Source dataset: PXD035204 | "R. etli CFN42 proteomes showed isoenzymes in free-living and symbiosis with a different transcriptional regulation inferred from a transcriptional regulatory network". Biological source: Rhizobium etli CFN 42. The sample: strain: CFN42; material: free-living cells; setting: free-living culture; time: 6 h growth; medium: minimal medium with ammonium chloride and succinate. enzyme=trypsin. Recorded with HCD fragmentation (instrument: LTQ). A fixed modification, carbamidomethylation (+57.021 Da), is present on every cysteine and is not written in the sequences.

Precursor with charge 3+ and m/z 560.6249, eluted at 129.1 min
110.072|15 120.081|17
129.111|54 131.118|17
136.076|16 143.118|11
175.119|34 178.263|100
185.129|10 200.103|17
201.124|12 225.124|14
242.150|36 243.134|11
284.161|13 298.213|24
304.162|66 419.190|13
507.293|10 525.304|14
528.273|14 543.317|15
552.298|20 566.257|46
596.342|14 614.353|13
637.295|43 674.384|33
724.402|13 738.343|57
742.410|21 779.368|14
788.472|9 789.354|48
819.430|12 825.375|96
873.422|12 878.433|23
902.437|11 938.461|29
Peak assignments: y1 (175.12), y2 (304.16), y3 (419.19), y4 (566.26), y5 (637.30), y6 (738.34), y7 (825.38), y8 (938.46), b2 (242.15), b5 (543.32), b6 (614.35), b7 (742.41), b2-NH3 (225.12), b5-H2O (525.30), b6-H2O (596.34), b7-H2O (724.40), int AQ (200.10), int TV (201.12), immonium F (120.08)
Best candidate: LQTTVAQLSTAFDER
Confidence: firm, 99%
Modifications: none | Elemental formula: C72H118N20O26 | Calculated mass: 1678.8526 Da | Backbone bonds with an ion: 11 of 14 | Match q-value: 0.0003 | Source protein: Hypothetical conserved protein (RHE_CH02340, Q2K7R6) | Taxon: Rhizobium etli | Order not shown by the fragments: L1-Q2, T3-V5